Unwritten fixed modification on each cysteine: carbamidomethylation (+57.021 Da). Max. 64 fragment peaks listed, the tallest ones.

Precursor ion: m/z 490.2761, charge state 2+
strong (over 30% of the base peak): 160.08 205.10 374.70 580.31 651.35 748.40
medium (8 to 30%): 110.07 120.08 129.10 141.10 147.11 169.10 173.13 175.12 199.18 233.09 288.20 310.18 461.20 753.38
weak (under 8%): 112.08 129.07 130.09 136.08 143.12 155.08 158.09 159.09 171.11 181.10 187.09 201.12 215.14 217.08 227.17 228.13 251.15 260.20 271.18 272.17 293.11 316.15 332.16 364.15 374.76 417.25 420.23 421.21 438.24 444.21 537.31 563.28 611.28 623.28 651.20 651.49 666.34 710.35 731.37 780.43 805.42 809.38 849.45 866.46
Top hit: LLSEVQYK
Estimated confidence: good
Could also be: n/a
Chemical formula: C45H74N10O14
Precursor mass error: -1.0 ppm
Matched intensity: 16%
Backbone bonds with an ion: 7 of 7
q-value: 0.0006
Protein match: U3 small nucleolar RNA-associated protein 6 homolog (Utp6, Q8VCY6)
Taxon: Mus musculus
Residues whose order the peaks leave open: none
Annotation: 129.10 y1-H2O, 130.09 y1-NH3, 136.08 Y immonium, 147.11 y1, 199.18 a2, 227.17 b2, 310.18 y2, 420.23 y3-H2O, 421.21 y3-NH3, 438.24 y3, 537.31 y4, 666.34 y5, 753.38 y6, 849.45 y7-NH3, 866.46 y7
Probably co-isolated: MTPAYEIR (2+), giving 175.12 y1, 233.09 b2, 288.20 y2, 417.25 y3, 580.31 y4, 651.35 y5, 748.40 y6

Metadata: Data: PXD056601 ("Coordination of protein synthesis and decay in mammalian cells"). The material is from Mus musculus. Proteins were digested with trypsin. Which instrument and fragmentation? Orbitrap Exploris 480 and HCD.